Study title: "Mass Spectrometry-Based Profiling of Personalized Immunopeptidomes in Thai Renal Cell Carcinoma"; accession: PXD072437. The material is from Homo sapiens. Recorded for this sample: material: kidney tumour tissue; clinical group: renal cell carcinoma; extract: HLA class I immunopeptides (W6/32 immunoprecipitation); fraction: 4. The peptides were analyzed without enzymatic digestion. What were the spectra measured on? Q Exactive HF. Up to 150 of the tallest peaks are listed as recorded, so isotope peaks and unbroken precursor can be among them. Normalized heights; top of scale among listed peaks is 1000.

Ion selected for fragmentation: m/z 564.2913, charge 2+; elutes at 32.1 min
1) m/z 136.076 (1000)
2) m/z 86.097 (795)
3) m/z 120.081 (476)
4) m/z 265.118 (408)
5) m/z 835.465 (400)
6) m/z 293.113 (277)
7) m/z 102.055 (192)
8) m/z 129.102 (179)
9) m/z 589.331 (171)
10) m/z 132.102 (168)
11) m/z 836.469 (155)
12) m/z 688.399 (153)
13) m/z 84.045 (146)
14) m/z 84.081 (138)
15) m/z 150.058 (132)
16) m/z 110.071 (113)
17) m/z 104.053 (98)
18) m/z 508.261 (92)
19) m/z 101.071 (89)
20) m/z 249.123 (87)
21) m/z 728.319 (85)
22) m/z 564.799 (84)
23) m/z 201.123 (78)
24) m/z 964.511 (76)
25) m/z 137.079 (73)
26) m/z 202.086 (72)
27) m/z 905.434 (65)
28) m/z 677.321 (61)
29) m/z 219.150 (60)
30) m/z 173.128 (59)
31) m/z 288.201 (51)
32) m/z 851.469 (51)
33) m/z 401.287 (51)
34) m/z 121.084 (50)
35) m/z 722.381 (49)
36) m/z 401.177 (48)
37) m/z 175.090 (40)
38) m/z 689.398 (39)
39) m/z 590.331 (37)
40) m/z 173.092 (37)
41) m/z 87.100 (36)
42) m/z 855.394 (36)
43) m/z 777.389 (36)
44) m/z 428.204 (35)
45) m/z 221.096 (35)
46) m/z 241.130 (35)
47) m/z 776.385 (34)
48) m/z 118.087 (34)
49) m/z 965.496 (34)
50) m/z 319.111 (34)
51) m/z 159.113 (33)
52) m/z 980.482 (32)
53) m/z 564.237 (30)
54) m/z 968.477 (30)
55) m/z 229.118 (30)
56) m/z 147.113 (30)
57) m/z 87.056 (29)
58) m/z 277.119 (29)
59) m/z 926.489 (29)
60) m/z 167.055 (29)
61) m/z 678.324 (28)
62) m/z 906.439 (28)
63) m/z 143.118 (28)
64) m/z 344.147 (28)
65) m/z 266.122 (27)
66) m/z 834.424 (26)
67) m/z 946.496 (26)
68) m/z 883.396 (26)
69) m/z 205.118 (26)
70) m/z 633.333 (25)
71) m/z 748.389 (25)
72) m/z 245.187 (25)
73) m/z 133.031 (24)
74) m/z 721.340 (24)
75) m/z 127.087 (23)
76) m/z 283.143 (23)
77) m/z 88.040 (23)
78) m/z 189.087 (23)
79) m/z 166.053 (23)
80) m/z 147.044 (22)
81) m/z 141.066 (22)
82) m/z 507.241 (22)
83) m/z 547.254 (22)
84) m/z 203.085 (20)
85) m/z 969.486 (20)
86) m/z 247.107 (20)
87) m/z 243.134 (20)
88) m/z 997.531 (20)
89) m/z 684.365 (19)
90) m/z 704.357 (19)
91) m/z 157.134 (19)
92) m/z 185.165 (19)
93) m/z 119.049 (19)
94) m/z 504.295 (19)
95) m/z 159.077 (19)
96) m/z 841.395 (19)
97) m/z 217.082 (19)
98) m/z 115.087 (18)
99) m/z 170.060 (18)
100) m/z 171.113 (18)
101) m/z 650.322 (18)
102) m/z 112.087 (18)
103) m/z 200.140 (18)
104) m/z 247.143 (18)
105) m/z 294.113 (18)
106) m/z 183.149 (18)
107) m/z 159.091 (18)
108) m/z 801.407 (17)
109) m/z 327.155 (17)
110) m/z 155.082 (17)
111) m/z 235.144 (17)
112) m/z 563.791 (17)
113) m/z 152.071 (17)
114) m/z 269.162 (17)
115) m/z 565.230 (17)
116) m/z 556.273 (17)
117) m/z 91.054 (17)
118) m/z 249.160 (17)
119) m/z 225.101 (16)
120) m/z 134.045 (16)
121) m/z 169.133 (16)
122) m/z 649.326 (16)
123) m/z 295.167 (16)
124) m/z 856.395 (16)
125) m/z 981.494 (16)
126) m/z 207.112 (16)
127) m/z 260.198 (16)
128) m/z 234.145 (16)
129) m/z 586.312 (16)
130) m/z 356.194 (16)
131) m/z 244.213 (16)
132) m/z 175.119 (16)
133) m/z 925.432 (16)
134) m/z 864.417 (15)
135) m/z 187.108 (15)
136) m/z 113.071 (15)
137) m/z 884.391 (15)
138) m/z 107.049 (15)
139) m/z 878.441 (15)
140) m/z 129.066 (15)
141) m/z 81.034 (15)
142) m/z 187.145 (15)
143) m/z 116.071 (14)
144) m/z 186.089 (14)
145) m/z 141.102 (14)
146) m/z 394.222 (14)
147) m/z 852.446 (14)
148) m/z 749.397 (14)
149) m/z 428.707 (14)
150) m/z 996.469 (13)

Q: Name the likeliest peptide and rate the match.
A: YEFVTREAL (confidence 0.99)

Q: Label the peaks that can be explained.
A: 132.102 = y1, 589.331 = y5, 295.167 = y5++, 688.399 = y6, 835.465 = y7, 964.511 = y8, 293.113 = b2, 946.496 = y8-H2O, 265.118 = a2, 173.128 = internal VT-CO, 201.123 = internal VT, 219.150 = internal FV-CO, 247.143 = internal FV, 249.123 = internal EF-CO, 277.119 = internal EF, 504.295 = internal FVTR, 84.045 = imm(E-H2O), 86.097 = imm(L/I), 102.055 = imm(E), 112.087 = imm(R-NH3), 120.081 = imm(F), 136.076 = imm(Y), 87.100 = imm(L/I) M+1, 121.084 = imm(F) M+1, 137.079 = imm(Y) M+1, 266.122 = a2 M+1, 294.113 = b2 M+1, 590.331 = y5 M+1, 689.398 = y6 M+1, 836.469 = y7 M+1

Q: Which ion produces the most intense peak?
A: The identity of the m/z 136.076 peak is imm(Y): the immonium ion of tyrosine.

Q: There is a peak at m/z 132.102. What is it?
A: m/z 132.102 represents y1, namely the last residue (L), charge 1+.

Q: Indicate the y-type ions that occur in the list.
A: y1, y5, y6, y7 and y8.